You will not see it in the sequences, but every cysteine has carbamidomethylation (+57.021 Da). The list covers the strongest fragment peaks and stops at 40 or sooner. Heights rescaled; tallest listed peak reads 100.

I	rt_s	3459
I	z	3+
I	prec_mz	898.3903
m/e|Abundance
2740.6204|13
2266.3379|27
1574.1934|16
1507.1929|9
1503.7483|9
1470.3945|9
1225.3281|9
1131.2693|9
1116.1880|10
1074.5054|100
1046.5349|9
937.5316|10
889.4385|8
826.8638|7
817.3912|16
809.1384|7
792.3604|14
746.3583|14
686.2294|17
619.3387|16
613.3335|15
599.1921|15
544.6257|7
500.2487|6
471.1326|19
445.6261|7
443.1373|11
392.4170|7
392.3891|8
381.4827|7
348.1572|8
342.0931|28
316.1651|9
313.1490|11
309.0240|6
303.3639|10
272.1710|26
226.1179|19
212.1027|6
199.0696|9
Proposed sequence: SM(+15.99)SESM(+15.99)LIDGYALNCTAASQQMPR
Confidence: 60%
Also possible: none of these 40%
Precursor neutral mass: 2692.149 Da
Fragment annotation: y2 272.1710 | y6 746.3583 | y7 817.3912

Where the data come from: The material is from Schistosoma mansoni. Experimental condition: material: esophageal fragment of adult worm; time: adult, 45 days after mouse infection. The digesting enzyme was trypsin. Instrument for these spectra: Q Exactive HF.